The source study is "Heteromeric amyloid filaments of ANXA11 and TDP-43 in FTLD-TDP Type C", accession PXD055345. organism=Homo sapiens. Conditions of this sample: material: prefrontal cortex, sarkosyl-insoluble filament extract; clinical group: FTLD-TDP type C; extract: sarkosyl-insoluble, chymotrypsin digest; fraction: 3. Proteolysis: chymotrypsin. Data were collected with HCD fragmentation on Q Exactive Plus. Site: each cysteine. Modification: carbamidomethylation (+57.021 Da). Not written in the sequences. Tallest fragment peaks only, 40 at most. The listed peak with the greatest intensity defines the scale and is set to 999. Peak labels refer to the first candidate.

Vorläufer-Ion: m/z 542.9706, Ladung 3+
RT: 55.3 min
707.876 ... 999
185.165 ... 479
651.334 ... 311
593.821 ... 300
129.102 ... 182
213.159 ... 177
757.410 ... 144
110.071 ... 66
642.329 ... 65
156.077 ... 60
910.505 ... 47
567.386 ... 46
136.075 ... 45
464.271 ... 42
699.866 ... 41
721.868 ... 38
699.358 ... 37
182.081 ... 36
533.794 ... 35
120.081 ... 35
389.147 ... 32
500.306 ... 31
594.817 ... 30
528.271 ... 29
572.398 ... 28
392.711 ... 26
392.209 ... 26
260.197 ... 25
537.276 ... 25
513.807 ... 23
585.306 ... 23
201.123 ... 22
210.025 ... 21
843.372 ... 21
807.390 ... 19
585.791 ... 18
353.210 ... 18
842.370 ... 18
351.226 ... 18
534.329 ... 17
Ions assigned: 185.165: a2+; 213.159: b2+; 260.197: y2+; 351.226: y5++; 389.147: internal LDC; 464.271: y7++; 513.807: y8++; 572.398: y4+; 585.306: y9-NH3++; 593.821: y9++; 642.329: y10-H2O++; 651.334: y10++; 699.358: y11-NH3++; 699.866: y11-NH3++ isotope; 707.876: y11++; 757.410: y12++; 910.505: y7-NH3+
Possible sequences:
1. LVLDCVPEERRKL - confident
Monoisotopic mass: 1625.8923 Da; Bonds covered: 9 of 12; Protein: Transcription elongation regulator 1 (TCERG1, O14776); Residues: 1058-1070; Observed mass: 1625.890 Da; Order taken from the database: P7-E8, K12-L13